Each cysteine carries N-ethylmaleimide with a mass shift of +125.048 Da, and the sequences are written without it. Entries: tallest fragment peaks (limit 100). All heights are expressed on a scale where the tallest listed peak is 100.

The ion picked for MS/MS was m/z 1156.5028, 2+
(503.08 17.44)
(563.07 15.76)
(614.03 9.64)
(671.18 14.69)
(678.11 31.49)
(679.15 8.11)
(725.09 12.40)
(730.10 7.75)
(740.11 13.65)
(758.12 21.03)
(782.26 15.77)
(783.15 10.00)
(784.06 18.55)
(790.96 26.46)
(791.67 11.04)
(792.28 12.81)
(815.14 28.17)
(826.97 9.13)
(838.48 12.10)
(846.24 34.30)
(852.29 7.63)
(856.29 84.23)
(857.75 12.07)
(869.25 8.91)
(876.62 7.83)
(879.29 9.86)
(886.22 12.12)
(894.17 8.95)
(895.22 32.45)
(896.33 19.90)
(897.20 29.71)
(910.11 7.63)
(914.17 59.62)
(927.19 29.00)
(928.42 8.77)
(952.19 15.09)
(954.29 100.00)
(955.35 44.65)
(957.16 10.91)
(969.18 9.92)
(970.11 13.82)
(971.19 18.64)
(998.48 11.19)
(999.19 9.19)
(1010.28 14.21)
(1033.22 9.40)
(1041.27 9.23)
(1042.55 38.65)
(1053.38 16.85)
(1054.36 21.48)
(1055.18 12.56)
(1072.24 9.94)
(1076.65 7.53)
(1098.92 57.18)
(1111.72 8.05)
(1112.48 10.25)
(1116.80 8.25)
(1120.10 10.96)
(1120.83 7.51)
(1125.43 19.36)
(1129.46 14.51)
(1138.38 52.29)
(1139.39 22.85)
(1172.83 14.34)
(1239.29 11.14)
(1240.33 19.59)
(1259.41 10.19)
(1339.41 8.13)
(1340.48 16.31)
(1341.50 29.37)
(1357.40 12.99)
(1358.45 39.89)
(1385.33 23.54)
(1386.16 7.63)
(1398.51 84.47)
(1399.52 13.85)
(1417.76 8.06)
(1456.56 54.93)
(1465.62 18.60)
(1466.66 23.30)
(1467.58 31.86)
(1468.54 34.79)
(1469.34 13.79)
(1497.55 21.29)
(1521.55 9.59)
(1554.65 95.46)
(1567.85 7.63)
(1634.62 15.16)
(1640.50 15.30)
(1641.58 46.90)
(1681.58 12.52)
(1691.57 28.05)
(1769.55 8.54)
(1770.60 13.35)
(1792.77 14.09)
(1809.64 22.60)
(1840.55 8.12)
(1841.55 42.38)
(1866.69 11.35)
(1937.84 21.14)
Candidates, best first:
#1 DISGFTHGVGWCAPQQGACK	0.90
Molecular formula: C101H146N28O31S2; Error: -10.4 ppm; Intensity explained: 44%; Bond coverage: 14 of 19; Measured neutral mass: 2310.991 Da; Order taken from the database: S3-F5, W11-C12, P14-Q15, C19-K20
Ion assignments: 503.08 -> y(4)+, 671.18 -> y(10)++, 730.10 -> a(7)+, 740.11 -> b(7)-H2O+, 758.12 -> b(7)+, 815.14 -> b(8)+, 846.24 -> y(14)++, 856.29 -> y(7)+, 886.22 -> a(9)+, 910.11 -> y(8)-NH3+, 914.17 -> b(9)+, 927.19 -> y(8)+, 971.19 -> b(10)+, 1042.55 -> y(18)++, 1098.92 -> y(19)++, 1138.38 -> y(9)-NH3+, 1341.50 -> y(10)+, 1385.33 -> b(12)+, 1386.16 -> b(12)+ 13C, 1398.51 -> y(11)+, 1399.52 -> y(11)+ 13C, 1456.56 -> b(13)+, 1497.55 -> y(12)+, 1554.65 -> y(13)+, 1681.58 -> b(15)+, 1691.57 -> y(14)+, 1792.77 -> y(15)+, 1809.64 -> b(16)+, 1866.69 -> b(17)+, 1937.84 -> b(18)+

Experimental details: Digestion was done with trypsin. Recorded with CID fragmentation (instrument: Orbitrap Fusion Lumos). Fragment masses are of low resolution, good to about 0.5 m/z.